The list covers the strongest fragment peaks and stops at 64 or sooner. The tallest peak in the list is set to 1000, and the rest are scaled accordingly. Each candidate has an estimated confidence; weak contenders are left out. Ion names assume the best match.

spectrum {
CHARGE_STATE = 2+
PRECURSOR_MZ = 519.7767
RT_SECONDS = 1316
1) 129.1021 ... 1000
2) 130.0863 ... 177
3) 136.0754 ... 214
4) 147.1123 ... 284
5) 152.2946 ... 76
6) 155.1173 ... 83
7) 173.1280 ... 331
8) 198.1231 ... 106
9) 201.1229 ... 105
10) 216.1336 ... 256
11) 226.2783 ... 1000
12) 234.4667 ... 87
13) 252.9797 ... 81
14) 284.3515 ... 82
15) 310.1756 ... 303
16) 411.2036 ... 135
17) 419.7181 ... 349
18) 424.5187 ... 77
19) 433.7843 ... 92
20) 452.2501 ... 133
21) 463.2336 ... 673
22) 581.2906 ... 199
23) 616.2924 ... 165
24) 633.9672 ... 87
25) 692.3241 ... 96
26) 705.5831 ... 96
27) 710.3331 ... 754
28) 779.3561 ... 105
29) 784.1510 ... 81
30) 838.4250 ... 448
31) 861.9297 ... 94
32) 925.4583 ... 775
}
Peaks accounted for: y1 at 147.11, y2 at 310.18, y4 at 452.25, y5 at 581.29, y6 at 710.33, y7 at 838.43, y7++ at 419.72, y8 at 925.46, y8++ at 463.23, b2 at 201.12, y1-H2O at 129.10, y1-NH3 at 130.09, y6-H2O at 692.32, y7-NH3++ at 411.20, a2 at 173.13, int(SK-H2O) at 198.12, int(SK) at 216.13, imm Y at 136.08
Putative IDs:
  ISKEEAAYK (prob. 99%)
PTMs: none
Theoretical neutral mass: 1037.5393 Da
Explained intensity: 74%
Bonds covered: 7 of 8
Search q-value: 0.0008
Taxon: Chlamydomonas reinhardtii
Stretches of unproven order: none

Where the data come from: Species listed for the study: Synechocystis sp. PCC 6803 and Chlamydomonas reinhardtii. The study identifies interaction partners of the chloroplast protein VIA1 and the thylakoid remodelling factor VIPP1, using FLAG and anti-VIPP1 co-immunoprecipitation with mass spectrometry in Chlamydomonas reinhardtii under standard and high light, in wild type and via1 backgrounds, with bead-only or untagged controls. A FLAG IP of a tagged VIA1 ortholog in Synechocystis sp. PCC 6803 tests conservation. Conditions of this sample: extract: co-immunoprecipitation eluate, in-gel trypsin digest. Proteolysis was carried out with trypsin. Fragmentation mode: HCD.